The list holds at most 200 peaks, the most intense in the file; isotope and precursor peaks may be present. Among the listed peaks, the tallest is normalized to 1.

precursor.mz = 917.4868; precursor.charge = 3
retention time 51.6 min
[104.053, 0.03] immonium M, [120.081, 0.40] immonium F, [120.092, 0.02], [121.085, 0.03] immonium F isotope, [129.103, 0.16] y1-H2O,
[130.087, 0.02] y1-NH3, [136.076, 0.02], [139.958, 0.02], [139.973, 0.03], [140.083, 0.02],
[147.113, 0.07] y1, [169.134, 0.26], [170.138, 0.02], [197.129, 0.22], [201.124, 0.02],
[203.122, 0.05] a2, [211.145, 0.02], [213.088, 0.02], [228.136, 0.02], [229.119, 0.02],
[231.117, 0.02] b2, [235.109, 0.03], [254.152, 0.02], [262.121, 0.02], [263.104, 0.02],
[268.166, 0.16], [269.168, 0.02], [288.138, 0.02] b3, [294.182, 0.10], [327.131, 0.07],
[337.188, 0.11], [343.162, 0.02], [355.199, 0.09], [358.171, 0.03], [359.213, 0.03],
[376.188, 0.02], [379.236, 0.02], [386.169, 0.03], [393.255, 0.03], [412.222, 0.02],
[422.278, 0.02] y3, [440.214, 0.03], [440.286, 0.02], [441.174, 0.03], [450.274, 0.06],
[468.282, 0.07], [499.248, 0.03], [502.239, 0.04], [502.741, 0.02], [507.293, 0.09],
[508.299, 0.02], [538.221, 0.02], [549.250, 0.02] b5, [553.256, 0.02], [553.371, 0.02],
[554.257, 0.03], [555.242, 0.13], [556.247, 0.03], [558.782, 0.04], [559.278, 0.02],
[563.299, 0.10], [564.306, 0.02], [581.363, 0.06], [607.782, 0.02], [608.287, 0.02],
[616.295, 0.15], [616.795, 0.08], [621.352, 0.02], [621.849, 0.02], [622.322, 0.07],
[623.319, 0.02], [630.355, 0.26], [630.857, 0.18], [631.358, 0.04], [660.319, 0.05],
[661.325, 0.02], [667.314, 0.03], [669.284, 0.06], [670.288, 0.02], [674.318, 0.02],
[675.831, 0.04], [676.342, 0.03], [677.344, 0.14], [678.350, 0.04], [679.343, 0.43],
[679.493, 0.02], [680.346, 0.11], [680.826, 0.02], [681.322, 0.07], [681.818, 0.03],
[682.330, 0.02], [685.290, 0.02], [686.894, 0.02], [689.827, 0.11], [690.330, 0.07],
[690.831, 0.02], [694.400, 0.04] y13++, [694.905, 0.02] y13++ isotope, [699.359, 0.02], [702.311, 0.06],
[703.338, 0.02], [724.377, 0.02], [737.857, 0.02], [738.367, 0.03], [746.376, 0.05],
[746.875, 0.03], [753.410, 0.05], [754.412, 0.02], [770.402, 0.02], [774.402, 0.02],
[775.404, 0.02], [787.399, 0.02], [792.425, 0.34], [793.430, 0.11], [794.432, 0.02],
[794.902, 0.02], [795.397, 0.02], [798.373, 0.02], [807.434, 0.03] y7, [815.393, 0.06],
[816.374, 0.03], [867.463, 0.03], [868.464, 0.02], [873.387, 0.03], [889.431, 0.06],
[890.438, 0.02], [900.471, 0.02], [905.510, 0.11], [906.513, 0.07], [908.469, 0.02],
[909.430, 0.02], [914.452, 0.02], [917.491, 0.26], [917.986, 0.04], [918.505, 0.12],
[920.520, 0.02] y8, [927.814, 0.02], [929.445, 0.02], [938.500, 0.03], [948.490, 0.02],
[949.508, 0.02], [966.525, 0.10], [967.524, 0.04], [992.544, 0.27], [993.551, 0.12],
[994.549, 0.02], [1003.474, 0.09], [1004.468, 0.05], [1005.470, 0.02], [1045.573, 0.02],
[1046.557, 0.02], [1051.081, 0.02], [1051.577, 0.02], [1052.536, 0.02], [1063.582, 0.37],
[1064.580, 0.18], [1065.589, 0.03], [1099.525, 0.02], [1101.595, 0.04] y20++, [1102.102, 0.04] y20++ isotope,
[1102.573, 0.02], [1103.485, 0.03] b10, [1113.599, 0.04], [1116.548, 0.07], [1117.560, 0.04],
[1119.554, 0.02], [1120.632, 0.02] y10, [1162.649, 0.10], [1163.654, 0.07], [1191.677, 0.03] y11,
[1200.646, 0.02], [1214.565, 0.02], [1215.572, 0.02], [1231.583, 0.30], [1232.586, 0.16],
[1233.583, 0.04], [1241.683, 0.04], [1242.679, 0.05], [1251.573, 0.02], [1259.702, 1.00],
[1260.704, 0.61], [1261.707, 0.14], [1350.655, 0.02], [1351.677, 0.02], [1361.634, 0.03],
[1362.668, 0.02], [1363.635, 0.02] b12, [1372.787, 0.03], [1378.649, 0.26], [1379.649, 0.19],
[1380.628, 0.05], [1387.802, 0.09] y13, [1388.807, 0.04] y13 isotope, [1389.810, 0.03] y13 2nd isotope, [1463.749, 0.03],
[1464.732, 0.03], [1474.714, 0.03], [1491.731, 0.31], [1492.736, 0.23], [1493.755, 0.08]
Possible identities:
1. MVGFNPDNIDFIPVASLLGDNVFKK (very likely)
Formula: C127H196N30O36S
Intensity explained: 9%
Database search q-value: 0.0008
Species: Methanococcus maripaludis
Observed mass: 2749.439 Da
Order not fixed by the main ion series: M1-V2, F4-N5, P6-D10, F11-I12, P13-V14, S16-L17, G19-V22, F23-K24

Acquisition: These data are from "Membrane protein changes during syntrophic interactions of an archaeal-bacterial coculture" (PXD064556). Species listed for the study: Nitratidesulfovibrio vulgaris str. Hildenborough and Methanococcus maripaludis S2. The sample: treatment: monoculture; material: whole cells; medium: CCMA medium, anaerobic, 37 °C; time: stationary phase. Proteins were digested with trypsin. Recorded with HCD fragmentation (instrument: Orbitrap Exploris 480).